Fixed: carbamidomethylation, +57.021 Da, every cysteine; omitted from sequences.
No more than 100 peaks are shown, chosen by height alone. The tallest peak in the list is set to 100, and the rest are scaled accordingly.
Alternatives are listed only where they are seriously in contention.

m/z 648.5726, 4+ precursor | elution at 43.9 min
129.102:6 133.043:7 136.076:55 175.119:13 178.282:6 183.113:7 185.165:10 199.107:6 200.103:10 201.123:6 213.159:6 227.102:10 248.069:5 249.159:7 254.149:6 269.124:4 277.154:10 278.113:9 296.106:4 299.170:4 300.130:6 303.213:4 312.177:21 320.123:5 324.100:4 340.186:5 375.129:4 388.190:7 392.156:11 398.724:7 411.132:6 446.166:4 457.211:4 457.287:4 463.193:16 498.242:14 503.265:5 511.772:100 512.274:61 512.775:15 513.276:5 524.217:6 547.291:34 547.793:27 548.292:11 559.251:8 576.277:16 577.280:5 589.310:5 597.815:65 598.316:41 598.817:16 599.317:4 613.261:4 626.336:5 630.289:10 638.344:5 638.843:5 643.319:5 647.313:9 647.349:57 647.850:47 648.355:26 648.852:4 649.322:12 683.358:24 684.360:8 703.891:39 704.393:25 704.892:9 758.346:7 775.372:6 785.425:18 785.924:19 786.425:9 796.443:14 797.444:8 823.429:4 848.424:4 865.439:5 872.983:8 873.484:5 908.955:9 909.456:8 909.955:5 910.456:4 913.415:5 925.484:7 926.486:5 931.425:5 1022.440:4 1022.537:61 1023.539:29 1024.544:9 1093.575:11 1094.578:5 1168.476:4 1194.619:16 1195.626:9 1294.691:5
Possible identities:
- YNNALAQSCYLVTAPELGKGEHR - 99%
Formula: C112H175N33O36S
Precursor error: +0.6 ppm
Intensity explained: 81%
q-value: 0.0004
Source protein: Ion-translocating oxidoreductase complex subunit G (rsxG, P58345)
Observed mass: 2590.261 Da
Ion assignments:
| m/z | ion |
|---|---|
| 175.119 | y1 |
| 312.177 | y2 |
| 498.242 | y4 |
| 626.336 | y5 |
| 683.358 | y6 |
| 796.443 | y7 |
| 398.724 | y7(2+) |
| 925.484 | y8 |
| 1022.537 | y9 |
| 511.772 | y9(2+) |
| 1093.575 | y10 |
| 547.291 | y10(2+) |
| 1194.619 | y11 |
| 597.815 | y11(2+) |
| 703.891 | y13(2+) |
| 785.425 | y14(2+) |
| 865.439 | y15(2+) |
| 908.955 | y16(2+) |
| 278.113 | b2 |
| 392.156 | b3 |
| 463.193 | b4 |
| 576.277 | b5 |
| 775.372 | b7 |
| 1022.440 | b9 |
| 638.344 | y12-18(2+) |
| 375.129 | b3-17 |
| 446.166 | b4-17 |
| 559.251 | b5-17 |
| 630.289 | b6-17 |
| 758.346 | b7-17 |
| 1168.476 | b10-17 |
| 183.113 | internal VT-18 |
| 185.165 | internal LV-28 |
| 199.107 | internal PE-28 |
| 200.103 | internal AQ |
| 201.123 | internal VT |
| 213.159 | internal LV |
| 227.102 | internal PE |
| 248.069 | internal SC |
| 249.159 | internal YL-28 |
| 277.154 | internal YL |
| 296.106 | internal CY-28 |
| 299.170 | internal NAL |
| 300.130 | internal NNA |
| 324.100 | internal CY |
| 340.186 | internal PEL |
| 411.132 | internal SCY |
| 524.217 | internal SCYL |
| 133.043 | immonium C(cam) |
| 136.076 | immonium Y |
| 512.274 | y9(2+) M+1 |
| 512.775 | y9(2+) M+2 |
| 513.276 | y9(2+) M+3 |
| 547.793 | y10(2+) M+1 |
| 548.292 | y10(2+) M+2 |
| 577.280 | b5 M+1 |
| 598.316 | y11(2+) M+1 |
| 598.817 | y11(2+) M+2 |
| 599.317 | y11(2+) M+3 |
| 638.843 | y12-18(2+) M+1 |
| 684.360 | y6 M+1 |
| 704.393 | y13(2+) M+1 |
| 704.892 | y13(2+) M+2 |
| 785.924 | y14(2+) M+1 |
| 786.425 | y14(2+) M+2 |
| 797.444 | y7 M+1 |
| 909.456 | y16(2+) M+1 |
| 909.955 | y16(2+) M+2 |
| 910.456 | y16(2+) M+3 |
| 926.486 | y8 M+1 |
| 1023.539 | y9 M+1 |
| 1024.544 | y9 M+2 |
| 1094.578 | y10 M+1 |
| 1195.626 | y11 M+1 |

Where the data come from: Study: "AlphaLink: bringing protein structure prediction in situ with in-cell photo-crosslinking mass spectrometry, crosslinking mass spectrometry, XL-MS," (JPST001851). Taxon: Escherichia coli. Escherichia coli K12 cells were grown with the photo-reactive amino acid photo-leucine and UV crosslinked in vivo; the membrane fraction was digested and crosslinked peptides enriched by strong cation exchange and size-exclusion chromatography. The crosslinks serve as distance restraints for AlphaLink, a modified AlphaFold2 that integrates experimental contacts into structure prediction. Sample details: run type: fraction series; strain: K12; material: cells; treatment: photo-leucine labelling and in-cell UV crosslinking; dose: 0.75 mM photo-leucine; time: 22 h growth; medium: M9 minimal medium with 0.2% glucose; extract: membrane fraction, crosslinked peptides enriched by SCX and SEC; fraction: SCX20_SEC10. The protease here was trypsin. Run on Orbitrap Fusion Lumos.